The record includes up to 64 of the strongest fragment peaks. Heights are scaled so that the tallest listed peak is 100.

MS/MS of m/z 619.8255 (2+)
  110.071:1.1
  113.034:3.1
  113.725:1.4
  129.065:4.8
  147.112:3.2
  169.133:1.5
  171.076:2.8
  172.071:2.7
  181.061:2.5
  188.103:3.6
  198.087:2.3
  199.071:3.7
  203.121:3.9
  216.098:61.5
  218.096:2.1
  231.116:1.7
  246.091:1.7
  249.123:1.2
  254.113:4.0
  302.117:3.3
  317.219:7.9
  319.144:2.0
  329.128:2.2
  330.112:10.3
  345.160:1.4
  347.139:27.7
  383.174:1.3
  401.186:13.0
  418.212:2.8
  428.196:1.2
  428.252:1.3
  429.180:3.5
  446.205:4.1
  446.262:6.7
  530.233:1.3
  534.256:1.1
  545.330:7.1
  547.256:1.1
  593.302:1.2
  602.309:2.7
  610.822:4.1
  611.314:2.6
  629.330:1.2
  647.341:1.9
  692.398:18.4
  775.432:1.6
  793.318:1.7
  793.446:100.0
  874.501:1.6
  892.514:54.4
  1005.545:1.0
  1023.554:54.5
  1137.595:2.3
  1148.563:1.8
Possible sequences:
1) TNMVTFVEGLK (prob. 0.99)
Modified residues: none; Chemical formula: C55H91N13O17S; Error: -1.0 ppm; Intensity explained: 88%; Order not fixed by the main ion series: G9-L10
Annotation: y1 = 147.112; y3 = 317.219; y4 = 446.262; y5 = 545.330; y6 = 692.398; y7 = 793.446; y8 = 892.514; y9 = 1023.554; y10 = 1137.595; b2 = 216.098; b3 = 347.139; b4 = 446.205; b5 = 547.256; y4-H2O = 428.252; y7-H2O = 775.432; y8-H2O = 874.501; y9-H2O = 1005.545; b2-H2O = 198.087; b2-NH3 = 199.071; b3-H2O = 329.128; b3-NH3 = 330.112; b4-H2O = 428.196; b4-NH3 = 429.180; b5-NH3 = 530.233; a2 = 188.103; a3 = 319.144; a4 = 418.212; precursor-H2O(2+) = 610.822; precursor-NH3(2+) = 611.314; internal MV-CO = 203.121; internal NM-CO = 218.096; internal MV = 231.116; internal NM = 246.091; internal TF = 249.123; internal NMV = 345.160

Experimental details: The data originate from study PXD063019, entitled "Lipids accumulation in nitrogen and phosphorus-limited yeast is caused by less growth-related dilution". The study covers Yarrowia lipolytica and Rhodotorula toruloides. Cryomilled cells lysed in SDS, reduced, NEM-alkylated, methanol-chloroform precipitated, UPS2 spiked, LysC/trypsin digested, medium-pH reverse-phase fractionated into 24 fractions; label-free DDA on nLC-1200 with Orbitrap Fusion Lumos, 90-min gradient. Sample details: strain: IFO0880; material: cells; method: label-free data-dependent acquisition, Orbitrap Fusion Lumos. Digest: trypsin. Precursor fragmentation: HCD.